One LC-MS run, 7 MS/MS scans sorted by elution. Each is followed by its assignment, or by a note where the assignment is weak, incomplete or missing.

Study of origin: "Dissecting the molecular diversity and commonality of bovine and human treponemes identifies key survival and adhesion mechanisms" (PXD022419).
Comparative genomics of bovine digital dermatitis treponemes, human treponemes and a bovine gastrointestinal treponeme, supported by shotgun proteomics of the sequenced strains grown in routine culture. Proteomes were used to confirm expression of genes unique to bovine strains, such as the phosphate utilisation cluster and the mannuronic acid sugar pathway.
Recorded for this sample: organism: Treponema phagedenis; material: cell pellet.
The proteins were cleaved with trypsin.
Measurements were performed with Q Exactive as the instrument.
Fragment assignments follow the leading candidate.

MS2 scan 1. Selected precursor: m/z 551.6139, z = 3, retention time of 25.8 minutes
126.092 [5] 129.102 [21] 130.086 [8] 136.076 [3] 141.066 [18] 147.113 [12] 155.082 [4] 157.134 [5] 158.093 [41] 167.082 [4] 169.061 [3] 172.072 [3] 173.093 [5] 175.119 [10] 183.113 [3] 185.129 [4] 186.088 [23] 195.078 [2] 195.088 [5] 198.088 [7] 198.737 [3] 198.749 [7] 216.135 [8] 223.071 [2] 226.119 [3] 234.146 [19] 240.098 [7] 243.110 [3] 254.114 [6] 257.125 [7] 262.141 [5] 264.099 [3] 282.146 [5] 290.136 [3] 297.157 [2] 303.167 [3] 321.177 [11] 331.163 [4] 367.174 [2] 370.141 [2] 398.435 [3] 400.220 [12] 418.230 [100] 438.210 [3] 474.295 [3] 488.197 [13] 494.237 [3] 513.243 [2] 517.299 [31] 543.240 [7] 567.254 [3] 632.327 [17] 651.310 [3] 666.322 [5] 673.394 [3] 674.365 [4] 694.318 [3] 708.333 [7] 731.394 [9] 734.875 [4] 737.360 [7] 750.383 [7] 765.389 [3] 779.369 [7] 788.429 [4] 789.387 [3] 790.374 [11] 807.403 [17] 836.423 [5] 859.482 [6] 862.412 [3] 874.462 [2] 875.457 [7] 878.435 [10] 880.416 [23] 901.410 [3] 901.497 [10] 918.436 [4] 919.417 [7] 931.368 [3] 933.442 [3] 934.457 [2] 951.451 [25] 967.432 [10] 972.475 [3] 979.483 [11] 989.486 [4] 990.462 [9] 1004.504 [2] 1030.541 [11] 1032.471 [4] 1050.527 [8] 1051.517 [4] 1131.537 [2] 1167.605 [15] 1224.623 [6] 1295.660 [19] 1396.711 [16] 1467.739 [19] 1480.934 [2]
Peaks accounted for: y1 = 147.113, y2 = 234.146, y3 = 321.177, y4 = 418.230, y5 = 517.299, y6 = 632.327, y7 = 731.394, y8 = 901.497, y9 = 1030.541, y10 = 1167.605, y11 = 1224.623, y12 = 1295.660, y13 = 1396.711, y14 = 1467.739, b2 = 186.088, b3 = 257.125, y1-H2O = 129.102, y1-NH3 = 130.086, y2-H2O = 216.135, y3-H2O = 303.167, y4-H2O = 400.220, b2-NH3 = 169.061, b3-NH3 = 240.098, a2 = 158.093, internal AT-H2O = 155.082, internal AT = 173.093, internal GH = 195.088, internal TAGH = 367.174, internal GHEK[Acetyl] = 494.237, imm K(ac)-NH3 = 126.092
Peptide call: NAATAGHEK[Acetyl]VDVPSSK
Assignment confidence: good
Lower-ranked matches: nothing close
Modifications: acetylation on K9 | Precursor mass error: +2.0 ppm | Measured neutral mass: 1651.820 Da

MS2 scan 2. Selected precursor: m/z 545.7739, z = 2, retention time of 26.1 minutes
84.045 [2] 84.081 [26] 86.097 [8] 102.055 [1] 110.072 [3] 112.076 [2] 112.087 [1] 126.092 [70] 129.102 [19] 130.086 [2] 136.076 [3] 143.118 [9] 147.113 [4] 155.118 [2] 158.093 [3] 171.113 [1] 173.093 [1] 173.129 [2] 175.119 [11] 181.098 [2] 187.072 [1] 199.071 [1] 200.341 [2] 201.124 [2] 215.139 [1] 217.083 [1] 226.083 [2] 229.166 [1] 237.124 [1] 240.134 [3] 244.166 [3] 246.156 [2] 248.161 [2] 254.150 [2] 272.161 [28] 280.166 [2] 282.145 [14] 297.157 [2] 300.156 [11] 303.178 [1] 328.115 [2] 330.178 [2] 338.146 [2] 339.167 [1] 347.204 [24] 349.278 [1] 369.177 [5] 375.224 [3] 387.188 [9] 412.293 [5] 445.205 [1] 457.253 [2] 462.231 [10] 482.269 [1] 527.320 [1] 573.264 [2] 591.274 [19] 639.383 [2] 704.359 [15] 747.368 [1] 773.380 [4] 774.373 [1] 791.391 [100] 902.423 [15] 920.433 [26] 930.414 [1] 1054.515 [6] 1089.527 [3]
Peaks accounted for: y1 = 175.119, y2 = 246.156, y3 = 347.204, y4 = 462.231, y5 = 591.274, y6 = 704.359, y7 = 791.391, y8 = 920.433, b2 = 300.156, b3 = 387.188, y1-NH3 = 158.093, y3-NH3 = 330.178, y4-NH3 = 445.205, y5-H2O = 573.264, y7-H2O = 773.380, y8-H2O = 902.423, b2-H2O = 282.145, b3-H2O = 369.177, a1 = 143.118, a2 = 272.161, internal TA = 173.093, internal SI-CO = 173.129, internal ES-H2O = 199.071, internal SI = 201.124, internal ES = 217.083, imm E-H2O = 84.045, imm L/I = 86.097, imm E = 102.055, imm R-NH3 = 112.087, imm K(ac)-NH3 = 126.092
Peptide call: K[Acetyl]ESIEDTAR
Assignment confidence: good
Lower-ranked matches: [Acetyl]-KESIEDTAR (speculative)
The peaks do not settle the modification site.
Modifications: acetylation on K1 | Precursor mass error: +2.8 ppm | Measured neutral mass: 1089.533 Da

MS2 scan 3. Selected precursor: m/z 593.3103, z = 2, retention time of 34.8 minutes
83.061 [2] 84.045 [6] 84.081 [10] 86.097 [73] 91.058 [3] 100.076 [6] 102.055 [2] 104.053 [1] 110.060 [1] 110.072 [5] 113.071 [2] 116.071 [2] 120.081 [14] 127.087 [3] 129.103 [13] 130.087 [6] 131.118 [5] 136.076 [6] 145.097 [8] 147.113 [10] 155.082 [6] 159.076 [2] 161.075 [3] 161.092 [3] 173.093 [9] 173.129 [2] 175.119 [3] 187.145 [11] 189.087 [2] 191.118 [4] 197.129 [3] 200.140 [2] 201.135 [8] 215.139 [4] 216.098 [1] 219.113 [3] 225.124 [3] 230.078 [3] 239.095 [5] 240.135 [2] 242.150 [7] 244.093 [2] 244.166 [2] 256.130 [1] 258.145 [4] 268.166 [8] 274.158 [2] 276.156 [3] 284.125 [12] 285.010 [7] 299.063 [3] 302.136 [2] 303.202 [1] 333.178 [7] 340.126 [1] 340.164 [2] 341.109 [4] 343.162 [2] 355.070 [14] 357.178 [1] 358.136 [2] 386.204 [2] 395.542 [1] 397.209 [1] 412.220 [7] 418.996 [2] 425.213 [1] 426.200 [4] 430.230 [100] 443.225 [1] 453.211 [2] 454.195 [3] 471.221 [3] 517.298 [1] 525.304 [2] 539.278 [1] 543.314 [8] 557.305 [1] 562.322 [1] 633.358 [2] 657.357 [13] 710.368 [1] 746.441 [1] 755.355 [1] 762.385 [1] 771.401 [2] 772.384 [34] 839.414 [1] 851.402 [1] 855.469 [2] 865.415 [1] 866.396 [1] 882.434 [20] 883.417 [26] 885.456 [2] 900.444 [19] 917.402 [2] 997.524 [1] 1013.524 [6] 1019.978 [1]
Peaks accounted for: y1 = 147.113, y2 = 276.156, y3 = 333.178, y4 = 430.230, y5 = 543.314, y6 = 657.357, y7 = 772.384, y8 = 900.444, y9 = 1013.524, b2 = 173.093, y1-H2O = 129.103, y1-NH3 = 130.087, y2-H2O = 258.145, y4-H2O = 412.220, y5-H2O = 525.304, y7-NH3 = 755.355, y8-H2O = 882.434, y8-NH3 = 883.417, b2-H2O = 155.082, b3-H2O = 268.166, b4-NH3 = 397.209, a2 = 145.097, internal TL-CO = 187.145, internal TL-H2O = 197.129, internal TL = 215.139, internal QN[Deamidated]-CO = 216.098, internal N[Deamidated]N = 230.078, internal LQ = 242.150, internal QN[Deamidated] = 244.093, internal PGE = 284.125, internal N[Deamidated]NL = 343.162, internal LQN[Deamidated] = 357.178, internal QN[Deamidated]N = 358.136, internal LQN[Deamidated]N = 471.221, imm E-H2O = 84.045, imm K-NH3 = 84.081, imm L/I = 86.097, imm E = 102.055
Peptide call: ATLQN[Deamidated]NLPGEK
Assignment confidence: good
Lower-ranked matches: nothing close
Modifications: deamidation on N5 | Precursor mass error: +2.0 ppm | Measured neutral mass: 1184.606 Da

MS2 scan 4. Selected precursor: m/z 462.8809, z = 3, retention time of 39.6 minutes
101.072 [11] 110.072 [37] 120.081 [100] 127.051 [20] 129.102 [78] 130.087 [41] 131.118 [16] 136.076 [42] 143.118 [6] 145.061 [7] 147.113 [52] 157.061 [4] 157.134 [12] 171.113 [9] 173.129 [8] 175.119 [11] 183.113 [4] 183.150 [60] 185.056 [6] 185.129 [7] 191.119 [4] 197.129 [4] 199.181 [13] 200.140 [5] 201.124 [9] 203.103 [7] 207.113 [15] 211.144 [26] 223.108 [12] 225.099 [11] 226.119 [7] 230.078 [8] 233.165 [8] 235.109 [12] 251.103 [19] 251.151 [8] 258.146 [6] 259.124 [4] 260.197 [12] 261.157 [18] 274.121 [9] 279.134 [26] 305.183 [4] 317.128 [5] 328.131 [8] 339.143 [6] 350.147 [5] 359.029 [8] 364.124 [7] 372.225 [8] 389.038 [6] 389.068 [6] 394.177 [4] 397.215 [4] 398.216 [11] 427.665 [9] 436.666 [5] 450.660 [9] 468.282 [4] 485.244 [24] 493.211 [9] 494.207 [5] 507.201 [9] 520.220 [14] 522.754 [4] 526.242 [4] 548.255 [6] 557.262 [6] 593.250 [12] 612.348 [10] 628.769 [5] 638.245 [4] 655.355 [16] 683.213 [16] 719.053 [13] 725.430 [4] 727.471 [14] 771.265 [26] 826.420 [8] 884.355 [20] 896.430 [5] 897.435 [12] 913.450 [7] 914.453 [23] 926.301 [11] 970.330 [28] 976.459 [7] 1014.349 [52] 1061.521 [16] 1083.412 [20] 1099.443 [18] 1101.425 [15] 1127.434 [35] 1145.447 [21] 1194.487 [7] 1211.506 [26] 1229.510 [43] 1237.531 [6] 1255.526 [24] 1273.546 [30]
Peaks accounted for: y1 = 147.113, y2 = 260.197, y10^2+ = 557.262, y11 = 1273.546, b2 = 274.121, b8 = 884.355, b10 = 1127.434, y1-H2O = 129.102, y1-NH3 = 130.087, y5-H2O = 638.245, y10-H2O^2+ = 548.255, y11-H2O = 1255.526, y11-NH3^2+ = 628.769, a10 = 1099.443
Peptide call: IC[Carbamidomethyl]GVTVTDENLK plus a calcium ion in place of two protons (+37.947 Da), site not determined
Assignment confidence: speculative
Lower-ranked matches: nothing close
Measured neutral mass: 1385.621 Da

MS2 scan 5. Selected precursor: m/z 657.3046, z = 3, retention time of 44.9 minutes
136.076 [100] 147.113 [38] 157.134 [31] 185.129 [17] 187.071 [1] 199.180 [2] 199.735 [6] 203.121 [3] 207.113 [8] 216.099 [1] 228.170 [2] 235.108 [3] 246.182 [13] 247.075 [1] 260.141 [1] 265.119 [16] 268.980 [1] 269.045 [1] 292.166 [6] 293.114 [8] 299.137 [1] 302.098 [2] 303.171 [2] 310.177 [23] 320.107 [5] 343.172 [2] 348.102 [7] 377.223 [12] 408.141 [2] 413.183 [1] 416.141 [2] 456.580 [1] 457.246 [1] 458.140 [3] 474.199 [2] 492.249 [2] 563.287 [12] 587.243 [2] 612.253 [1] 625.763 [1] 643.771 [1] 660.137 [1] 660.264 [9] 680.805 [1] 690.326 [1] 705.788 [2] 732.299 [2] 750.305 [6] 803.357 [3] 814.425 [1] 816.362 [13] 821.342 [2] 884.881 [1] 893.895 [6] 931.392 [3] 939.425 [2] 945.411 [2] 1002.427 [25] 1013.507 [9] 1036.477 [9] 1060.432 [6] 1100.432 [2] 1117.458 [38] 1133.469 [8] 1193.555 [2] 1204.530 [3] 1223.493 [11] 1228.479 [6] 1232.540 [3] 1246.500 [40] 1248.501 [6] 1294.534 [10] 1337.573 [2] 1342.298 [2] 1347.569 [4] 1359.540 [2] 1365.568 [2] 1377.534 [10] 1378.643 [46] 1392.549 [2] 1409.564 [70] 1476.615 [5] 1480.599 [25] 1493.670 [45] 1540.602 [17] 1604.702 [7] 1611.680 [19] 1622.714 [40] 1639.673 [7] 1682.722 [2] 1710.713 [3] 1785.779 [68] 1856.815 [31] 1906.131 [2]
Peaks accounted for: y1 = 147.113, y2 = 246.182, y3 = 377.223, y4 = 492.249, y5 = 563.287, y8 = 939.425, y9 = 1036.477, y12 = 1378.643, y13 = 1493.670, y14 = 1622.714, y15 = 1785.779, y16 = 1856.815, b2 = 185.129, y2-H2O = 228.170, y14-H2O = 1604.702, y15-NH3^2+ = 884.881, a2 = 157.134, internal GE = 187.071, internal AY-CO = 207.113, internal AY = 235.108, internal DM = 247.075, internal YE-CO = 265.119, internal YE = 293.114, internal EN[Deamidated]G = 302.098, internal GER = 343.172, internal YEN[Deamidated] = 408.141, internal NDAD = 416.141, internal PFND = 474.199, internal PFNDAD = 660.264, imm Y = 136.076
Peptide call: LAYEN[Deamidated]GERPFNDADMVK
Assignment confidence: good
Lower-ranked matches: nothing close
Modifications: deamidation on N5 | Precursor mass error: +1.6 ppm | Measured neutral mass: 1968.892 Da

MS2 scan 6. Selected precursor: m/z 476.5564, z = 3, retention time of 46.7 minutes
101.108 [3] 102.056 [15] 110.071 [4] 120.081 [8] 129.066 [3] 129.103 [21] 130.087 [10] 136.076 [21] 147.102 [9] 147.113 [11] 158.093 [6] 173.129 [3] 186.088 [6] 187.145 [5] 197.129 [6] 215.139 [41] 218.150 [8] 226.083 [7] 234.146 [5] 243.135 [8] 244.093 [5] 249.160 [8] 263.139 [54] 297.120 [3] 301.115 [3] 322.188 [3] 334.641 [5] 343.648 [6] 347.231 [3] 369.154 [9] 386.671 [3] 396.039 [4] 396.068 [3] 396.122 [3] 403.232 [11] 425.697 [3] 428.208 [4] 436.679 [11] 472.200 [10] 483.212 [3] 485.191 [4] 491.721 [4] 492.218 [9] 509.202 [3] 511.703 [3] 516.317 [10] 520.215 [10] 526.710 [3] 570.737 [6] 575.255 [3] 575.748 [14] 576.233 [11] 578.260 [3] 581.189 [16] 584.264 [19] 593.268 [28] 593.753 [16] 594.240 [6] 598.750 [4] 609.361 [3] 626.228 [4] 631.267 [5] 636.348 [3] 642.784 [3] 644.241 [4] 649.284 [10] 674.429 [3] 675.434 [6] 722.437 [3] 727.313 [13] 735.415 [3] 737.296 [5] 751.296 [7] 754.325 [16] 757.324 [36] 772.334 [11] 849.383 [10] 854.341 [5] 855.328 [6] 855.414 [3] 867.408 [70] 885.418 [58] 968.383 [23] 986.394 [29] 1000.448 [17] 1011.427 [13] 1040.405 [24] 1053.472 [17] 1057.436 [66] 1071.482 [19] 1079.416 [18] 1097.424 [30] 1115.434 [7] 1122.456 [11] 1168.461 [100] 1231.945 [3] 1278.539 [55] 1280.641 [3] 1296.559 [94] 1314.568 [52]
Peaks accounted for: no ion series assigned
Peptide call: no peptide assigned
Measured neutral mass: 1426.647 Da

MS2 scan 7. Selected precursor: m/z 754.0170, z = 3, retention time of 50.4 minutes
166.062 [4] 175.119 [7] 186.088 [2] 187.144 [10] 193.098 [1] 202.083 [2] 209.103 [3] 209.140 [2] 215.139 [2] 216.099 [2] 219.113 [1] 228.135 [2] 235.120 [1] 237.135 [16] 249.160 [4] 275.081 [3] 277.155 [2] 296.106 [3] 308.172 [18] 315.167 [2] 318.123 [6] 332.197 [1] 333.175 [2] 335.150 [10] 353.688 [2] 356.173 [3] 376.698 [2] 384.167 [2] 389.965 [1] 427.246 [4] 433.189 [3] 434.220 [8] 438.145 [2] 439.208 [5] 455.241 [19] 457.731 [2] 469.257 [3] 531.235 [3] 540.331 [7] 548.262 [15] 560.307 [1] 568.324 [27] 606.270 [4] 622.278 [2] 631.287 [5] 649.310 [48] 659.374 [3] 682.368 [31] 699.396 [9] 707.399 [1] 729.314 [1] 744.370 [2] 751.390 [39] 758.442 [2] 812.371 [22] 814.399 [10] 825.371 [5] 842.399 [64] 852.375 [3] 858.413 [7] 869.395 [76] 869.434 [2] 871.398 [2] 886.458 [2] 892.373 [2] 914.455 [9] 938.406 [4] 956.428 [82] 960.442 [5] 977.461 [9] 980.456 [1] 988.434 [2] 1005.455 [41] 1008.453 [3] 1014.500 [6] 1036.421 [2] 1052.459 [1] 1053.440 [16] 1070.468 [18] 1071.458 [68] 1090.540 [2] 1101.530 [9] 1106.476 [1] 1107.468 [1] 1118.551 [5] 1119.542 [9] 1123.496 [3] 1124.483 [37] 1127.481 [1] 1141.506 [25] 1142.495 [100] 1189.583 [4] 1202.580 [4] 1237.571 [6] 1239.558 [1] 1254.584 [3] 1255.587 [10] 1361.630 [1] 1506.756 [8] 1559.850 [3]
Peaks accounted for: y1 = 175.119, y2 = 335.150, y3 = 434.220, y4 = 548.262, y5 = 649.310, y6 = 812.371, y7 = 869.395, y8 = 956.428, y9 = 1070.468, y10 = 1141.506, y11 = 1254.584, b2 = 237.135, b3 = 308.172, b4 = 455.241, b5 = 568.324, b6 = 682.368, b7 = 842.399, b8 = 1005.455, b9 = 1118.551, b10 = 1189.583, y2-NH3 = 318.123, y4-NH3 = 531.235, y7-NH3 = 852.375, y9-H2O = 1052.459, y9-NH3 = 1053.440, y10-H2O = 1123.496, y10-NH3 = 1124.483, y11-NH3 = 1237.571, b6-NH3^2+ = 333.175, b7-NH3 = 825.371, b8-NH3 = 988.434, a2 = 209.140, a4 = 427.246, a5 = 540.331, a7 = 814.399, a8 = 977.461, internal AN = 186.088, internal NS = 202.083, internal HA = 209.103, internal TN = 216.099, internal AF = 219.113, internal IN = 228.135, internal YI-CO = 249.160, internal NC[Carbamidomethyl] = 275.081, internal YI = 277.155, internal TNV = 315.167, internal AFI = 332.197, internal HAF = 356.173, internal NC[Carbamidomethyl]Y = 438.145, internal HAFI = 469.257, y11 isotope = 1255.587
Peptide call: VHAFINC[Carbamidomethyl]YIANSGYTNVC[Carbamidomethyl]R via the M+1 peak
Assignment confidence: good
Lower-ranked matches: nothing close
Modifications: carbamidomethylation on C7 and carbamidomethylation on C18 | Measured neutral mass: 2259.029 Da (M+1 peak)